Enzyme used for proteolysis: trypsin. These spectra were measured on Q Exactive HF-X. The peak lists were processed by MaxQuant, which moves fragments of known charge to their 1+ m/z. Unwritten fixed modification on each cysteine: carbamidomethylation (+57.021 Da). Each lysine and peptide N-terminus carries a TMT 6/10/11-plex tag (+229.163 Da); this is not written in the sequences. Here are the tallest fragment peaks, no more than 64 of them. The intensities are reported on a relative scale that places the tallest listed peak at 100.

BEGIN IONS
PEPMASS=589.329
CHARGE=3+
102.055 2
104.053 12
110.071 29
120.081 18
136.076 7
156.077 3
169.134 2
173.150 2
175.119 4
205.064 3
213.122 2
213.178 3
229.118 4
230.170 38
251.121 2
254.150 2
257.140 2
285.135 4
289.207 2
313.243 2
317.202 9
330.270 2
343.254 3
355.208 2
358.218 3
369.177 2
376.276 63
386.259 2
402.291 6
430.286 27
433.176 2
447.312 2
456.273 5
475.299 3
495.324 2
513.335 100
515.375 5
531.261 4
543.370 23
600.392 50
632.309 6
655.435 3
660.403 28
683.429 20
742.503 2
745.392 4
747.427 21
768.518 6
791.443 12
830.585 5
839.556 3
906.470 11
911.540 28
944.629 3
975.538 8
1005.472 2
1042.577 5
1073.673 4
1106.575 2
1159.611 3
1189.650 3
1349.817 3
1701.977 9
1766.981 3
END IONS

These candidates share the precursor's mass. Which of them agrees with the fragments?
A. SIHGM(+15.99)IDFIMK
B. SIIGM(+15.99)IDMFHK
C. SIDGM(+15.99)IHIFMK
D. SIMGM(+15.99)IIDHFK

The answer is B, SIIGM(+15.99)IDMFHK. Number of matched b and y ions: 3 for A, 12 for B, 3 for C and 5 for D.

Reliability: almost certain, 99%
Explained peaks: {"immonium M": 104.053, "immonium H": 110.071, "immonium F": 120.081, "int(GM(+15.99))": 205.064, "int(ID)": 229.118, "tag ion": 230.170, "int(FH-CO)": 257.140, "int(FH)": 285.135, "a1": 289.207, "b1": 317.202, "y1": 376.276, "a2": 402.291, "b2": 430.286, "int(GM(+15.99)ID)": 433.176, "y2-H2O": 495.324, "y2": 513.335, "a3": 515.375, "b3": 543.370, "b4": 600.392, "y3": 660.403, "b5-CH4SO": 683.429, "b5": 747.427, "y4": 791.443, "y5": 906.470, "b7-CH4SO": 911.540, "b7": 975.538, "b8-CH4SO": 1042.577, "b8": 1106.575, "y8-CH4SO": 1159.611, "b9-CH4SO": 1189.650}